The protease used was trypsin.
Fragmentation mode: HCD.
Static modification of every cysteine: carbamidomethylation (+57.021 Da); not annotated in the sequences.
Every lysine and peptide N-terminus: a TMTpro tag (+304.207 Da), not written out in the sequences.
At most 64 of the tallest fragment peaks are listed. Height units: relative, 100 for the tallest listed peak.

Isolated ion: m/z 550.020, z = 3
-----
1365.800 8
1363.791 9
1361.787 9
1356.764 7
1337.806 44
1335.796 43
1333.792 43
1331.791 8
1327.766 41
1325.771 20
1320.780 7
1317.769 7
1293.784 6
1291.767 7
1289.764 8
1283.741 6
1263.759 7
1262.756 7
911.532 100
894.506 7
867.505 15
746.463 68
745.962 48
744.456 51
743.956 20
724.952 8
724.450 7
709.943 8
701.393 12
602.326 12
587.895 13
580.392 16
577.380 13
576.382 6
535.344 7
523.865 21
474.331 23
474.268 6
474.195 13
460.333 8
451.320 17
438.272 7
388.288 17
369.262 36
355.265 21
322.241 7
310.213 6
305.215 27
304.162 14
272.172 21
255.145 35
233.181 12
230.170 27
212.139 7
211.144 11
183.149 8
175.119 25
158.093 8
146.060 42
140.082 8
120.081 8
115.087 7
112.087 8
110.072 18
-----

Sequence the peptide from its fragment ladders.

Precursor m/z 550.020, charge 3+, neutral mass 1647.038 Da.

Here is the y series, read from the C-terminus and starting from water plus a proton (19.018):
y1 175.119: +156.101 = R
y2 272.172: +97.053 = P
y4 474.268: +202.096 = tentatively A + M, or T + T, order unknown
y5 602.326: +128.058 = Q
y6 701.393: +99.067 = V
y8 911.532: +210.139 = tentatively L/I + P, order unknown
Delta (MH+ - last y): 736.51 = K(+304.21) with the terminal +304.21

These singly charged ions give only part of the sequence: K<gap 210.139>VQ<gap 202.096>PR.

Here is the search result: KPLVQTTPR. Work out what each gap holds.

210.139 Da is PL, whose residues add up to 210.137.
202.096 Da is TT, whose residues add up to 202.095.
Total: 1647.033 Da calculated, 1647.038 Da from the precursor.

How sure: 0.99
Interpreted peaks:
112.09,imm. R-NH3
158.09,y(1)-NH3
175.12,y(1)
255.15,y(2)-NH3
272.17,y(2)
305.22,intact tag
310.21,internal-PLV
369.26,b(1)^2+
438.27,internal-PLVQ
474.27,y(4)
474.33,b(3)^2+
523.87,b(4)^2+
587.90,b(5)^2+
602.33,y(5)
701.39,y(6)
894.51,y(8)-NH3
911.53,y(8)